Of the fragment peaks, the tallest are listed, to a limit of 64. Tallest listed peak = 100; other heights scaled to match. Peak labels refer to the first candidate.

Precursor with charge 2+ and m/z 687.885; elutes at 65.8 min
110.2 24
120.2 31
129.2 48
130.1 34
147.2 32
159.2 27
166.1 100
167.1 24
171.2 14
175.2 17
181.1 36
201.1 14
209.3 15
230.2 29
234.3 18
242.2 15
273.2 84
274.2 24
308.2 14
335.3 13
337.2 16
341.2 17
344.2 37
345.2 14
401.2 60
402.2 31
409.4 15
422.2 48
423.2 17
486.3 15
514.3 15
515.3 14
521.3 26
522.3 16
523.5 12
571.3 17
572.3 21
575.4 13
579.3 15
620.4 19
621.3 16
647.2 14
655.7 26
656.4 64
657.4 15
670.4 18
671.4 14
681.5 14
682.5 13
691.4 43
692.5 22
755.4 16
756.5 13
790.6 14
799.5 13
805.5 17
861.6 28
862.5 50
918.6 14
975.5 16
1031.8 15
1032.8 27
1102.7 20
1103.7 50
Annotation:
| m/z | ion |
|---|---|
| 129.2 | y1-H2O |
| 147.2 | y1 |
| 234.3 | y2 |
| 273.2 | b2 |
| 335.3 | y3 |
| 344.2 | b3 |
| 401.2 | b4 |
| 422.2 | y4 |
| 423.2 | y4 13C |
| 486.3 | a5 |
| 514.3 | b5 |
| 521.3 | y5 |
| 571.3 | b6 |
| 620.4 | y6 |
| 691.4 | y7 |
| 692.5 | y7 13C |
| 755.4 | b8 |
| 861.6 | y9 |
| 1031.8 | y11 |
| 1102.7 | y12 |
Potential peptides: {"[Acetyl]-VMAGLGIAVVSTSK": "probable"}
Elemental formula: C60H107N15O19S
Explained intensity: 37%
Backbone bonds with an ion: 12 of 13
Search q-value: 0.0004
Order not fixed by the main ion series: V1-M2

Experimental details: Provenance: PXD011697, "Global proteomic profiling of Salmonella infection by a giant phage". Sample conditions: organism: Salmonella enterica serovar Typhimurium; material: cells; medium: M9CA medium with glucose. Proteolytic enzyme: trypsin. Instrument | Orbitrap Fusion Lumos. MS2 resolution: low (0.5 m/z tolerance).